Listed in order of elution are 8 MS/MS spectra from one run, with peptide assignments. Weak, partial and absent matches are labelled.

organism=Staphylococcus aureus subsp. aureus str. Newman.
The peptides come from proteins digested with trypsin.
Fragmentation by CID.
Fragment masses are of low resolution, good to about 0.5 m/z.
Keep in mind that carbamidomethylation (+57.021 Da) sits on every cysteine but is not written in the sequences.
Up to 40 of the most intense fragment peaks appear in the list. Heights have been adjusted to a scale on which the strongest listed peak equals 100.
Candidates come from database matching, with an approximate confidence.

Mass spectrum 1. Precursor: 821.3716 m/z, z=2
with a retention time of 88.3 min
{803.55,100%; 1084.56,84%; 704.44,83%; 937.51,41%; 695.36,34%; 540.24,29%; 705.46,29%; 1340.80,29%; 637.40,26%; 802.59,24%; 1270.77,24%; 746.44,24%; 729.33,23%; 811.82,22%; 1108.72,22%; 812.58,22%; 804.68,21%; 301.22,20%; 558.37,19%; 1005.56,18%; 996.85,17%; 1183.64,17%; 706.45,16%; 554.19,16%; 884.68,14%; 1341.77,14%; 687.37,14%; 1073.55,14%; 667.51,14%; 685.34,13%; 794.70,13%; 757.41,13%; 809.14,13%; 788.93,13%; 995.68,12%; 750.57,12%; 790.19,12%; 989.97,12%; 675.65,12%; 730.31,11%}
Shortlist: {"FSHSVFN[+0.9840]GQPDFMK": "80%", "FSHSVFNGQ[+0.9840]PDFMK": "15%"}
Too few site-determining ions to place the modification firmly.
Protein: Acetolactate synthase (ilvB, A0A0H3K9N7) | Organism: Staphylococcus aureus
What each peak is for the leading candidate:
{803.55,100% n/a; 1084.56,84% y9; 704.44,83% y12++; 937.51,41% y8; 695.36,34% y12-H2O++; 540.24,29% y4; 705.46,29% b6; 1340.80,29% n/a; 637.40,26% y5; 802.59,24% n/a; 1270.77,24% y11; 746.44,24% n/a; 729.33,23% n/a; 811.82,22% n/a; 1108.72,22% n/a; 812.58,22% n/a; 804.68,21% n/a; 301.22,20% n/a; 558.37,19% b5; 1005.56,18% b9; 996.85,17% n/a; 1183.64,17% y10; 706.45,16% b6 isotope; 554.19,16% n/a; 884.68,14% n/a; 1341.77,14% n/a; 687.37,14% b6-H2O; 1073.55,14% n/a; 667.51,14% n/a; 685.34,13% n/a; 794.70,13% n/a; 757.41,13% n/a; 809.14,13% n/a; 788.93,13% n/a; 995.68,12% n/a; 750.57,12% n/a; 790.19,12% n/a; 989.97,12% n/a; 675.65,12% n/a; 730.31,11% n/a}

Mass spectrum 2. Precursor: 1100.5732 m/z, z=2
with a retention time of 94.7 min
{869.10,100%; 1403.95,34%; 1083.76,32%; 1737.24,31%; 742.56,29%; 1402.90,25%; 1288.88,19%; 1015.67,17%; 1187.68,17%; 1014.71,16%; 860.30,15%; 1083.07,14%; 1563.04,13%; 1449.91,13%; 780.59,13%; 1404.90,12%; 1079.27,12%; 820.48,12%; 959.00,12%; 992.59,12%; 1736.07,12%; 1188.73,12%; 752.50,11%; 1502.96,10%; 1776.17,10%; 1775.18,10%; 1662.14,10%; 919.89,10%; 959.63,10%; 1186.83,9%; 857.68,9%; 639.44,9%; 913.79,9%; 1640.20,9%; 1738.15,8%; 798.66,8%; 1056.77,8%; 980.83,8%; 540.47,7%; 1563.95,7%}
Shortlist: {"VTYTPHVDTGDYVIVINASK[+8.0142]": "90%"}
PTMs: a heavy SILAC label on K20 | Calculated mass: 2199.1303 Da | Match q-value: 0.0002 | Protein: Large ribosomal subunit protein uL13 (rplM, A6QJ60) | Organism: Staphylococcus aureus
What each peak is:
{869.10,100% n/a; 1403.95,34% n/a; 1083.76,32% n/a; 1737.24,31% n/a; 742.56,29% y14-H2O++; 1402.90,25% y13; 1288.88,19% n/a; 1015.67,17% n/a; 1187.68,17% n/a; 1014.71,16% y9 or b9; 860.30,15% n/a; 1083.07,14% n/a; 1563.04,13% n/a; 1449.91,13% n/a; 780.59,13% b7-H2O; 1404.90,12% n/a; 1079.27,12% n/a; 820.48,12% n/a; 959.00,12% n/a; 992.59,12% n/a; 1736.07,12% y16; 1188.73,12% n/a; 752.50,11% y7; 1502.96,10% n/a; 1776.17,10% n/a; 1775.18,10% n/a; 1662.14,10% n/a; 919.89,10% n/a; 959.63,10% n/a; 1186.83,9% y11; 857.68,9% n/a; 639.44,9% y6; 913.79,9% n/a; 1640.20,9% n/a; 1738.15,8% n/a; 798.66,8% b7; 1056.77,8% n/a; 980.83,8% n/a; 540.47,7% y5; 1563.95,7% n/a}

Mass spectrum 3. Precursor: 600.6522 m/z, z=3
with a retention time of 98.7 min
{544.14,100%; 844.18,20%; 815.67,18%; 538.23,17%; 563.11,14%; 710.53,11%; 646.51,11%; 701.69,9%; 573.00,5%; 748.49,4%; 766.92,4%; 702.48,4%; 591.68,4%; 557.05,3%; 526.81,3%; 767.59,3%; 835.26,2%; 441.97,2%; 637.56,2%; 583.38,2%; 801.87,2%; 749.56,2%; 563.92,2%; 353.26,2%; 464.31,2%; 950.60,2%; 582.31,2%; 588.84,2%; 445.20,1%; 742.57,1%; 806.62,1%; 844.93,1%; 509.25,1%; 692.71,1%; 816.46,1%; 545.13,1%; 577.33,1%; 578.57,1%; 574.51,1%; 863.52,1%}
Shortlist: {"LGPLQFGHSN[+0.9840]GQVFLGK": "98%"}
PTMs: deamidation on N10 | Calculated mass: 1798.9366 Da | Protein: ATP-dependent zinc metalloprotease FtsH (ftsH, A0A0H3KEJ6) | Organism: Staphylococcus aureus
What each peak is:
{544.14,100% y15+++ or y10++; 844.18,20% y16++; 815.67,18% y15++; 538.23,17% y15-H2O+++; 563.11,14% y16+++ or y5; 710.53,11% y13++; 646.51,11% y12++; 701.69,9% y13-H2O++ or y13-NH3++; 573.00,5% y11++; 748.49,4% y7; 766.92,4% y14++; 702.48,4% n/a; 591.68,4% n/a; 557.05,3% n/a; 526.81,3% b10++; 767.59,3% n/a; 835.26,2% n/a; 441.97,2% n/a; 637.56,2% n/a; 583.38,2% n/a; 801.87,2% n/a; 749.56,2% y7 isotope; 563.92,2% n/a; 353.26,2% n/a; 464.31,2% n/a; 950.60,2% n/a; 582.31,2% n/a; 588.84,2% n/a; 445.20,1% n/a; 742.57,1% n/a; 806.62,1% n/a; 844.93,1% n/a; 509.25,1% n/a; 692.71,1% n/a; 816.46,1% n/a; 545.13,1% n/a; 577.33,1% n/a; 578.57,1% n/a; 574.51,1% n/a; 863.52,1% n/a}

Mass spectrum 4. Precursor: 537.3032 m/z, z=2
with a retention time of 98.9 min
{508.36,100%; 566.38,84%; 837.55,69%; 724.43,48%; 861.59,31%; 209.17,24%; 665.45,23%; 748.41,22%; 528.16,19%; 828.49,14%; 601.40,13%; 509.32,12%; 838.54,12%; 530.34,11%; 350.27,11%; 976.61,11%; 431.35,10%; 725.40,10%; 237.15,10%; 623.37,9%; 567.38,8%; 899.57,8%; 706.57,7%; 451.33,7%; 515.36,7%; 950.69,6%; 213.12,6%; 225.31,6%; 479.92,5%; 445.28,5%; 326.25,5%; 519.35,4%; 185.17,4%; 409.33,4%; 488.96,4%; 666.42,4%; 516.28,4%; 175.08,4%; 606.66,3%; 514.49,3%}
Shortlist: {"[+26.0157]-PIITDVYAR": "85%"}
PTMs: an acetaldehyde adduct on the N-terminus | Calculated mass: 1072.5917 Da | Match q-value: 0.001 | Protein: Enolase (eno, A6QF85) | Organism: Staphylococcus aureus
What each peak is:
{508.36,100% y4; 566.38,84% b5; 837.55,69% y7; 724.43,48% y6; 861.59,31% n/a; 209.17,24% a2; 665.45,23% b6; 748.41,22% n/a; 528.16,19% prec-H2O++; 828.49,14% b7; 601.40,13% n/a; 509.32,12% y4 isotope; 838.54,12% y7 isotope; 530.34,11% n/a; 350.27,11% b3; 976.61,11% n/a; 431.35,10% n/a; 725.40,10% y6 isotope; 237.15,10% b2; 623.37,9% y5; 567.38,8% b5 isotope; 899.57,8% b8; 706.57,7% n/a; 451.33,7% b4; 515.36,7% n/a; 950.69,6% y8; 213.12,6% n/a; 225.31,6% n/a; 479.92,5% n/a; 445.28,5% n/a; 326.25,5% n/a; 519.35,4% n/a; 185.17,4% n/a; 409.33,4% y3; 488.96,4% n/a; 666.42,4% b6 isotope; 516.28,4% n/a; 175.08,4% y1; 606.66,3% n/a; 514.49,3% n/a}

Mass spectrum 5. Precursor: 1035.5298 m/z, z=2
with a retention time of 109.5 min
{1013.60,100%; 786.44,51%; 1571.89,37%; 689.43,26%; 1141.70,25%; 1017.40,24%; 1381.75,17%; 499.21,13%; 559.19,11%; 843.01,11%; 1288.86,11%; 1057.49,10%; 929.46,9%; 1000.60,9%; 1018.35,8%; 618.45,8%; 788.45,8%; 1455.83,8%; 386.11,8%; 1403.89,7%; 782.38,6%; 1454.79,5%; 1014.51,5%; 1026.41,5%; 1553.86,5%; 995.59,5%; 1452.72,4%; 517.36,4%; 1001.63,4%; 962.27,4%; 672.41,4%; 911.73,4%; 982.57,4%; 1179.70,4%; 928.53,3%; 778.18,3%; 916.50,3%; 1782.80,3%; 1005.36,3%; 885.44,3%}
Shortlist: {"[+26.0157]-TEELPADFQPQVATTQLR": "85%"}
PTMs: an acetaldehyde adduct on the N-terminus | Calculated mass: 2069.0429 Da | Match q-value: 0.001 | Protein: Putative universal stress protein SAV1710 (SAV1710, Q99TF3) | Organism: Staphylococcus aureus
What each peak is:
{1013.60,100% y9; 786.44,51% y14++; 1571.89,37% y14; 689.43,26% y6; 1141.70,25% y10; 1017.40,24% n/a; 1381.75,17% b12; 499.21,13% b4; 559.19,11% n/a; 843.01,11% y15++; 1288.86,11% y11; 1057.49,10% b9; 929.46,9% b8; 1000.60,9% n/a; 1018.35,8% n/a; 618.45,8% y5; 788.45,8% y7; 1455.83,8% n/a; 386.11,8% b3; 1403.89,7% y12; 782.38,6% b7; 1454.79,5% n/a; 1014.51,5% y9 isotope; 1026.41,5% n/a; 1553.86,5% n/a; 995.59,5% y9-H2O; 1452.72,4% b13; 517.36,4% y4; 1001.63,4% n/a; 962.27,4% n/a; 672.41,4% y6-NH3; 911.73,4% n/a; 982.57,4% n/a; 1179.70,4% n/a; 928.53,3% n/a; 778.18,3% n/a; 916.50,3% y8; 1782.80,3% b16; 1005.36,3% n/a; 885.44,3% n/a}

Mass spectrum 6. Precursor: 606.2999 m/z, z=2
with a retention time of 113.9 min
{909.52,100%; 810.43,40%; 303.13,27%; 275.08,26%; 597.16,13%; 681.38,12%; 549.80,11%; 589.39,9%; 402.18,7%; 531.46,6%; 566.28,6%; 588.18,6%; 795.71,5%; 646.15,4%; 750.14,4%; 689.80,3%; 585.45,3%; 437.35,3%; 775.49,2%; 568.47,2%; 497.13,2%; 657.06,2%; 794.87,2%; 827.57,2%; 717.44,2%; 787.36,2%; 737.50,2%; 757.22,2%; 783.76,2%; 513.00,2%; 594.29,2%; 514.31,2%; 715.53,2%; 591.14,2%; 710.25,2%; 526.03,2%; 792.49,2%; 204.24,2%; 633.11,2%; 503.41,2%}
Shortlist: {"[+26.0157]-IYVEDEYVR": "45%"}
What each peak is:
{909.52,100% y7; 810.43,40% y6; 303.13,27% b2; 275.08,26% a2 or y4-H2O++; 597.16,13% prec-H2O++; 681.38,12% y5; 549.80,11% n/a; 589.39,9% n/a; 402.18,7% b3; 531.46,6% b4; 566.28,6% y4; 588.18,6% n/a; 795.71,5% n/a; 646.15,4% n/a; 750.14,4% n/a; 689.80,3% n/a; 585.45,3% n/a; 437.35,3% y3; 775.49,2% b6; 568.47,2% n/a; 497.13,2% n/a; 657.06,2% n/a; 794.87,2% n/a; 827.57,2% n/a; 717.44,2% n/a; 787.36,2% n/a; 737.50,2% n/a; 757.22,2% n/a; 783.76,2% n/a; 513.00,2% n/a; 594.29,2% n/a; 514.31,2% n/a; 715.53,2% n/a; 591.14,2% n/a; 710.25,2% n/a; 526.03,2% n/a; 792.49,2% n/a; 204.24,2% n/a; 633.11,2% n/a; 503.41,2% n/a}

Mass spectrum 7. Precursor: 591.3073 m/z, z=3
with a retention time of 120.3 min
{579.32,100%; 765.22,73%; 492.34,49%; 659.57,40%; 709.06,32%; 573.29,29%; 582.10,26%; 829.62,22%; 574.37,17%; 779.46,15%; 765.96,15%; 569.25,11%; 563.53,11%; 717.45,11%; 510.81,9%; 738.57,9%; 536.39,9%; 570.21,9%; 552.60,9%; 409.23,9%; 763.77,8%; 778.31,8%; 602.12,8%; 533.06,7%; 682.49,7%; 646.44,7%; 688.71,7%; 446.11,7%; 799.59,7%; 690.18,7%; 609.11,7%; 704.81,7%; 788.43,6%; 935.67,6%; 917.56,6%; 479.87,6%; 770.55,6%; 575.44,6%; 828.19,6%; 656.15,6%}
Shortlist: {"[+26.0157]-IGVLTVVEGSTDEEAAR": "85%"}
PTMs: an acetaldehyde adduct on the N-terminus | Calculated mass: 1770.9000 Da | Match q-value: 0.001 | Protein: Elongation factor Ts (tsf, A6QGF7) | Organism: Staphylococcus aureus
What each peak is:
{579.32,100% n/a; 765.22,73% n/a; 492.34,49% b5-H2O; 659.57,40% n/a; 709.06,32% n/a; 573.29,29% y11-H2O++; 582.10,26% y11++; 829.62,22% n/a; 574.37,17% n/a; 779.46,15% y15-H2O++; 765.96,15% n/a; 569.25,11% n/a; 563.53,11% n/a; 717.45,11% n/a; 510.81,9% n/a; 738.57,9% n/a; 536.39,9% n/a; 570.21,9% n/a; 552.60,9% n/a; 409.23,9% b4; 763.77,8% b15++; 778.31,8% n/a; 602.12,8% n/a; 533.06,7% n/a; 682.49,7% y13++; 646.44,7% n/a; 688.71,7% n/a; 446.11,7% y4; 799.59,7% b16++; 690.18,7% y6; 609.11,7% n/a; 704.81,7% n/a; 788.43,6% y15++; 935.67,6% n/a; 917.56,6% n/a; 479.87,6% n/a; 770.55,6% n/a; 575.44,6% n/a; 828.19,6% n/a; 656.15,6% n/a}

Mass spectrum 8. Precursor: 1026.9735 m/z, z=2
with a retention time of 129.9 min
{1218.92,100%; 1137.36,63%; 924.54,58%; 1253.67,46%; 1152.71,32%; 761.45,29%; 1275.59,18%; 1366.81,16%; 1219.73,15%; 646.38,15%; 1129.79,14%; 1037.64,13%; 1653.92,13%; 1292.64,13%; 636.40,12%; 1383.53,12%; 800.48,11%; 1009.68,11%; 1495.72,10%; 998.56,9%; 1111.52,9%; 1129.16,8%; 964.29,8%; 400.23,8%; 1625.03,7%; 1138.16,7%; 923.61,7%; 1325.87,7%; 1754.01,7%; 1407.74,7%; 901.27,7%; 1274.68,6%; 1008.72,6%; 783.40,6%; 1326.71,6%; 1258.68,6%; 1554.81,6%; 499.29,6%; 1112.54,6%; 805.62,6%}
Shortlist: {"NANEEELTDIYDFVQSR[+10.0083]": "99%"}
PTMs: a heavy SILAC label on R17 | Calculated mass: 2051.9311 Da | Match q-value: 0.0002 | Protein: UPF0435 protein SAV1880 (SAV1880, Q99T01) | Organism: Staphylococcus aureus
What each peak is:
{1218.92,100% n/a; 1137.36,63% n/a; 924.54,58% y7; 1253.67,46% y10; 1152.71,32% y9; 761.45,29% y6; 1275.59,18% b11-NH3; 1366.81,16% y11; 1219.73,15% n/a; 646.38,15% y5; 1129.79,14% b10; 1037.64,13% y8; 1653.92,13% b14; 1292.64,13% b11; 636.40,12% n/a; 1383.53,12% n/a; 800.48,11% b7; 1009.68,11% n/a; 1495.72,10% y12; 998.56,9% b9-H2O; 1111.52,9% b10-H2O; 1129.16,8% n/a; 964.29,8% n/a; 400.23,8% y3; 1625.03,7% y13; 1138.16,7% n/a; 923.61,7% n/a; 1325.87,7% n/a; 1754.01,7% n/a; 1407.74,7% b12; 901.27,7% b8; 1274.68,6% b11-H2O; 1008.72,6% n/a; 783.40,6% b7-NH3; 1326.71,6% n/a; 1258.68,6% n/a; 1554.81,6% b13; 499.29,6% y4; 1112.54,6% n/a; 805.62,6% n/a}